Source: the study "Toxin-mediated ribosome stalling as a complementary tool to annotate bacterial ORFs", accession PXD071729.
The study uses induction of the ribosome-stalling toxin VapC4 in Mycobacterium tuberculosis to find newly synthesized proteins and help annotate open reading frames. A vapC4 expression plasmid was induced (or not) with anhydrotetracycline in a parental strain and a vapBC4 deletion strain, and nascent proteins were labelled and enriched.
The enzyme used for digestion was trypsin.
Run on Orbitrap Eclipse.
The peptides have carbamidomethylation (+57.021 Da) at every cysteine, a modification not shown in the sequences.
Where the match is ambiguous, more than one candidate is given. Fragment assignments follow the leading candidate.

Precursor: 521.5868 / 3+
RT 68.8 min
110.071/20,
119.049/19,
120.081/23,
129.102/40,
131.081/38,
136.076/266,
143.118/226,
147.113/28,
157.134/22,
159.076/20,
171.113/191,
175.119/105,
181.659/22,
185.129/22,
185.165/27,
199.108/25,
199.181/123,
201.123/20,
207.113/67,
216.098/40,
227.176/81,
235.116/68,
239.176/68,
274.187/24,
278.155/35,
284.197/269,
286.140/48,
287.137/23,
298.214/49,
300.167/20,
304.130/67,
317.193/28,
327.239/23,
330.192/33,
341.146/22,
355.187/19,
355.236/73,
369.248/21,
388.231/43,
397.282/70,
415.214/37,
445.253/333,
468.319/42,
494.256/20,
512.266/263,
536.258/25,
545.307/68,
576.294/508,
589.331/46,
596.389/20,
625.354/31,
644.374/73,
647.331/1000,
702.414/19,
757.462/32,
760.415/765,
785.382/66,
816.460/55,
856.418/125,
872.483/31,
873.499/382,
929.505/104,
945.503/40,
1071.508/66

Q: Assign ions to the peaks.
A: 110.071 -> H immonium, 129.102 -> y1-H2O, 131.081 -> a2, 136.076 -> Y immonium, 147.113 -> y1, 159.076 -> b2, 278.155 -> y2, 304.130 -> b3-H2O, 415.214 -> y3, 494.256 -> y4-H2O, 512.266 -> y4, 536.258 -> y9 2+, 625.354 -> y5, 785.382 -> y6, 856.418 -> y7, 1071.508 -> y9

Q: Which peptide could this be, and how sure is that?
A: GTYAVSQACIPHMK
Assignment confidence: firm
Apparently also in the isolation window: AVILAMGAAAR (2+, m/z 522.31): 171.113 -> b2, 175.119 -> y1, 284.197 -> b3, 317.193 -> y3, 388.231 -> y4, 397.282 -> b4, 445.253 -> y5, 468.319 -> b5, 576.294 -> y6, 647.331 -> y7, 760.415 -> y8, 873.499 -> y9